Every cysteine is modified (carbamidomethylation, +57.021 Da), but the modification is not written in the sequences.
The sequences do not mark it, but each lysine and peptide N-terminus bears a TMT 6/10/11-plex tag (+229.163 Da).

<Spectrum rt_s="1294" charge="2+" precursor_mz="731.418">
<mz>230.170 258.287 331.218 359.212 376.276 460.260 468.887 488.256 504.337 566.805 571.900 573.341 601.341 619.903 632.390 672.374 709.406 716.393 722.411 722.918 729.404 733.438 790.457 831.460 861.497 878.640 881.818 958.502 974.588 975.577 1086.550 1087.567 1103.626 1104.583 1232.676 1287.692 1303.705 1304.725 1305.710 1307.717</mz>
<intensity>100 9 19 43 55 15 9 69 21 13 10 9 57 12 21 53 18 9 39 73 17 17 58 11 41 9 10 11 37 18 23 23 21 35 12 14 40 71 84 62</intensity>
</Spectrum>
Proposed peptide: EELAGTQQK
Estimated probability: 0.99
Alternatives: none close
Formula: C57[13C]8H110N14[15N]2O21
Observed mass: 1460.821 Da
Residues whose order the peaks leave open: none
Peak assignments: 230.17: whole tag, 722.92: prec-NH3++, 488.26: b2, 790.46: y5, 601.34: b3, 376.28: y1, 672.37: b4, 359.21: b1, 861.50: y6, 722.41: prec-H2O++, 974.59: y7, 1086.55: b8, 504.34: y2, 1103.63: y8, 632.39: y3, 331.22: a1, 733.44: y4, 729.40: b5, 460.26: a2, 958.50: b7, 573.34: a3

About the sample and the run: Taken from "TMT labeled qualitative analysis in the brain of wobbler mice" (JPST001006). Sampled organism(s): Mus musculus. The sample: material: brain; tmt mix: wobbler and wild type; fraction: 5. The proteins underwent trypsin digestion. For these measurements the instrument was Q Exactive.